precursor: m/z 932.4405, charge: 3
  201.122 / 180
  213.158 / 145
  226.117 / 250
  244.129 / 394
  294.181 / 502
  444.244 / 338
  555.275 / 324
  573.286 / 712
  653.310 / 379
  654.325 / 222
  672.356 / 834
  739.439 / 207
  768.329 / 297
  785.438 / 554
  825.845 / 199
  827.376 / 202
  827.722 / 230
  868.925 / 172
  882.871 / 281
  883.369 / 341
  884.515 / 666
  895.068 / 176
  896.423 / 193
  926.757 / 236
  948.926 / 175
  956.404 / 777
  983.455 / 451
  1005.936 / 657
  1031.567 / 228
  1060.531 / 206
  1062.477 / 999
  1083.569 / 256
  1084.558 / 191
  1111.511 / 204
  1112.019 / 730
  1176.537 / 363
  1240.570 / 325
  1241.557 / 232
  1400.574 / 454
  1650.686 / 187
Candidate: LSDKEVLVFNSYC[+57.0215]EQSKDC[+57.0215]AQFK
Posterior probability: 99%
Modifications: carbamidomethylation on C13 and carbamidomethylation on C19
Calculated monoisotopic mass: 2794.2942 Da
Mass error: +1.9 ppm
Intensity explained: 83%
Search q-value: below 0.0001
Source protein: Apolipophorins (100120378, A0A7M7G5E8)
Species: Nasonia vitripennis
Measured neutral mass: 2794.300 Da
Order not shown by the fragments: L1-S2, D3-K4, S11-Y12, C19-Q21, F22-K23
Assignments: 201.122 (b2), 213.158 (VL internal), 244.129 (DK internal), 294.181 (y2), 444.244 (b4), 555.275 (b5-H2O), 573.286 (b5), 653.310 (y5), 672.356 (b6), 768.329 (y6), 785.438 (b7), 825.845 (y13²⁺), 882.871 (y14²⁺), 883.369 (y14²⁺ 13C), 884.515 (b8), 896.423 (y7), 926.757 (p-NH3³⁺), 956.404 (y15²⁺), 983.455 (y8), 1005.936 (y16²⁺), 1031.567 (b9), 1062.477 (y17²⁺), 1111.511 (y9), 1112.019 (y18²⁺), 1176.537 (y19²⁺), 1240.570 (y10), 1400.574 (y11), 1650.686 (y13)

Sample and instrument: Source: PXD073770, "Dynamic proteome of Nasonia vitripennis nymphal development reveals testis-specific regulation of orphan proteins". The sample analysed here came from Nasonia vitripennis. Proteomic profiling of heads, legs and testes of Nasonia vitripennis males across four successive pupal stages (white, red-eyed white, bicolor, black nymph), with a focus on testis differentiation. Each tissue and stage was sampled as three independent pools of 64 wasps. Proteolytic enzyme: trypsin. Data were collected on Q Exactive HF.